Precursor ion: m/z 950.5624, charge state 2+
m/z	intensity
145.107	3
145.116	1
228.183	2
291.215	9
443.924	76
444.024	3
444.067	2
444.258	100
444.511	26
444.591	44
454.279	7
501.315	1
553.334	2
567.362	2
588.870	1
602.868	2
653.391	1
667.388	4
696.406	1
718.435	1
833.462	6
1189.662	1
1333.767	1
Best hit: [iTRAQ4plex]-ATEK[iTRAQ4plex]DK[iTRAQ4plex]VEIYK[iTRAQ4plex]
Conf.: 90%
Next best: nothing close
PTMs: an iTRAQ 4-plex tag on the N-terminus, an iTRAQ 4-plex tag on K4, an iTRAQ 4-plex tag on K6 and an iTRAQ 4-plex tag on K11; Molecular formula: C75[13C]12H146N18[15N]4O24; Calculated mass: 1899.1164 Da; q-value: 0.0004; From protein: Exosome complex component CSL4 (EXOSC1, Q9Y3B2); Protein positions: 110-120; Taxon: Homo sapiens
Assigned peaks: 145.107: cleaved tag; 291.215: y1; 454.279: y2; 553.334: b6^2+; 567.362: y3; 602.868: b7^2+; 667.388: b8^2+; 696.406: y4; 718.435: b4; 833.462: b5; 1333.767: b8

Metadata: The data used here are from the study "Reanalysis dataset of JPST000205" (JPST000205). The sample material stems from Homo sapiens. iTRAQ 4-plex labelled peptides from HCT116 clones, SCX fractionation, reversed-phase LC-MS/MS on LTQ Orbitrap Velos with HCD (and CID) fragmentation. Conditions of this sample: strain: HCT116; material: cells; health: colorectal cancer; itraq mix: metastatic clone (116, 117) vs non-metastatic parent clone (114, 115). The protein sample was treated with trypsin for digestion. The peptides were measured on LTQ Orbitrap Velos.